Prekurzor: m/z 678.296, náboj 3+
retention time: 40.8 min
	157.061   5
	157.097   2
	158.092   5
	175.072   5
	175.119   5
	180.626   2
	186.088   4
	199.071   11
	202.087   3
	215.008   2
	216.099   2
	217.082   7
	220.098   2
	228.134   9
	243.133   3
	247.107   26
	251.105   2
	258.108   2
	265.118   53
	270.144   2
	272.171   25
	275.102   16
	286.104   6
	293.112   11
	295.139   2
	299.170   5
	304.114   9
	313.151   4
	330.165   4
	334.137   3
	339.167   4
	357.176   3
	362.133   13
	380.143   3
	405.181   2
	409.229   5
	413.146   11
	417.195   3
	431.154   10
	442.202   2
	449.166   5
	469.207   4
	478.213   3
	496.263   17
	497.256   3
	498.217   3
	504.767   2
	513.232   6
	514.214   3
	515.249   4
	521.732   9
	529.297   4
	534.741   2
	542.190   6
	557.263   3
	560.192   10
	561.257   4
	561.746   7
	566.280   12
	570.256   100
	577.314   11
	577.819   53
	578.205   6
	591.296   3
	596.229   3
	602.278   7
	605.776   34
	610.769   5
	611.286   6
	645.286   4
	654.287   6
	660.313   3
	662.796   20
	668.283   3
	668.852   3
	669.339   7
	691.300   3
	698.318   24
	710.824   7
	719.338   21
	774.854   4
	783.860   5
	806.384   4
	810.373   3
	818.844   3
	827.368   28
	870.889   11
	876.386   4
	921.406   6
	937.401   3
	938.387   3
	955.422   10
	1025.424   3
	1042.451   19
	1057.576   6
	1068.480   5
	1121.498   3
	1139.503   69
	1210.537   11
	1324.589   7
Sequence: EYSSELNAPSQESDSHPR (prob. 99%)
Mods: none
Formula: C83H125N25O35
Bond coverage: 16 of 17
Fragment matches:
SS-H2O internal 157.06
y1-NH3 158.09
SS internal 175.07
y1 175.12
NA internal 186.09
SE-H2O internal 199.07
SQ internal 216.10
SE internal 217.08
LN internal 228.13
EL internal 243.13
QE internal 258.11
a2 265.12
y2 272.17
b2-H2O 275.10
SSE-H2O internal 286.10
b2 293.11
PSQ-H2O internal 295.14
LNA internal 299.17
SSE internal 304.11
PSQ internal 313.15
SEL internal 330.17
ELN-H2O internal 339.17
ELN internal 357.18
b3-H2O 362.13
b3 380.14
y7-H2O++ 405.18
y3 409.23
SSEL internal 417.20
b4-H2O 449.17
y8-H2O++ 469.21
y8++ 478.21
y4 496.26
y9++ 521.73
y10-H2O++ 561.26
y10-NH3++ 561.75
y10++ 570.26
b5-H2O 578.21
y11++ 605.78
y5 611.29
y12-NH3++ 654.29
y12++ 662.80
b6-H2O 691.30
y6 698.32
y13-NH3++ 710.82
y13++ 719.34
y14-H2O++ 774.85
y14++ 783.86
y7 827.37
y16++ 870.89
y8-H2O 937.40
y8-NH3 938.39
y8 955.42
y9-NH3 1025.42
y9 1042.45
y10-H2O 1121.50
y10 1139.50
y11 1210.54
y12 1324.59

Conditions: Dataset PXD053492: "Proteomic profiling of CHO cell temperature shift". Origin (species): Cricetulus griseus. Experimental condition: strain: CHO-K1 (monoclonal antibody producing); material: cells; medium: SFM-II; treatment: 37 °C (no shift). The sample was digested using trypsin. The instrument was Orbitrap Eclipse, and the fragmentation method was HCD.